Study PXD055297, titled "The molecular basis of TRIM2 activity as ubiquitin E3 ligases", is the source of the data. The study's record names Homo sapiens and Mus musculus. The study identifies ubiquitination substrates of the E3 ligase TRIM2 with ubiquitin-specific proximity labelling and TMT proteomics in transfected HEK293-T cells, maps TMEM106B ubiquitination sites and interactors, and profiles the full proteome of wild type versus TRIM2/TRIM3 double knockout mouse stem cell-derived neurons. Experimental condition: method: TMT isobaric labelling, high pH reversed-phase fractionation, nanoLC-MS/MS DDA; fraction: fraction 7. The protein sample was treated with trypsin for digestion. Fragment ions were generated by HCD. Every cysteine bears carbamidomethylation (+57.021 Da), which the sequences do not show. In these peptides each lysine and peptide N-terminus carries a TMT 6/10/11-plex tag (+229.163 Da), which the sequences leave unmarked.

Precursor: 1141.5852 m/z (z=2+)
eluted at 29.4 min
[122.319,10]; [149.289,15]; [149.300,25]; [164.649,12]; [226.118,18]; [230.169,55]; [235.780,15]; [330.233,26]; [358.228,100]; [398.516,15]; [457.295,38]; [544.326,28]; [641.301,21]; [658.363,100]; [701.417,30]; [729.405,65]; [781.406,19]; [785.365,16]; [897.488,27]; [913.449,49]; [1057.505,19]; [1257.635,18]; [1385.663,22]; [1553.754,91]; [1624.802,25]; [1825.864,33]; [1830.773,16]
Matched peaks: y9 at 913.449 | y11 +GS at 1057.505 | y13 +TV at 1257.635 | y15 +GA at 1385.663 | y17 +PA at 1553.754 | y18 +A at 1624.802 | y20 +SN at 1825.864 | b1 +Q at 358.228 | b2 +V at 457.295 | b3 +S at 544.326 | b4 +N at 658.363 | b5 +A at 729.405 | b7 +PA at 897.488 | y6-NH3 at 641.301 | a1 at 330.233 | internal-PQ at 226.118 | intact tag at 230.169
Proposed peptide: QVSNAPAGATVGSPASPQGSNR (prob. 0.90)
Formula: C91[13C]4H157N30[15N]O34 | Monoisotopic mass: 2281.1614 Da | Error: -2.4 ppm | Explained intensity: 81% | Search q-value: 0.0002 | From protein: E3 ubiquitin-protein ligase DTX4 (Dtx4, Q6PDK8) | Protein positions: 258-279 | Taxon: Mus musculus | Neutral mass: 2281.156 Da | Stretches of unproven order: P6-A7, G8-A9, T10-V11, G12-S13, P14-R22